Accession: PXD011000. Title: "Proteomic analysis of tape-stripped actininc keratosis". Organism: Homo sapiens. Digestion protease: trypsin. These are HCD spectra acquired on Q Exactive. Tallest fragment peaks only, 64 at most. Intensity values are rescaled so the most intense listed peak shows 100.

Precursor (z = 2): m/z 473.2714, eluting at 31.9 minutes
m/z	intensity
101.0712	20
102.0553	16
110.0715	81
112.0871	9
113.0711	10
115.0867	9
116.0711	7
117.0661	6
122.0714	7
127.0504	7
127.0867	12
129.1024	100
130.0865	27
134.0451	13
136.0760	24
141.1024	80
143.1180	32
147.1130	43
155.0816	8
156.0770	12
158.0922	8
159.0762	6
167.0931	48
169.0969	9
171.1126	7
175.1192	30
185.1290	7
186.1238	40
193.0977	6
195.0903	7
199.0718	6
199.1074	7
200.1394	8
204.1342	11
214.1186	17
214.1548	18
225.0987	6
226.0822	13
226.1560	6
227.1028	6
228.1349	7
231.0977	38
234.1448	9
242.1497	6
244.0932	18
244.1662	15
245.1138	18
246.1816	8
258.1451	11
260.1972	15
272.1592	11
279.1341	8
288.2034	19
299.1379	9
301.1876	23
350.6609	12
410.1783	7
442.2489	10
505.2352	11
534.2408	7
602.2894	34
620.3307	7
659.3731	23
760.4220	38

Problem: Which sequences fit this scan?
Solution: (cam)-KTSATVGPK (probable, 85%)

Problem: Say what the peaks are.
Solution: y1-H2O 129.1024, y1 147.1130, b1 186.1238, y8 760.4220, y1-NH3 130.0865, y3 301.1876, y7 659.3731, b4-H2O++ 214.1186, y2 244.1662, internal TVG 258.1451, internal ATV 272.1592, y2-H2O 226.1560, y5-H2O++ 242.1497

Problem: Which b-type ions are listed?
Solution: b1.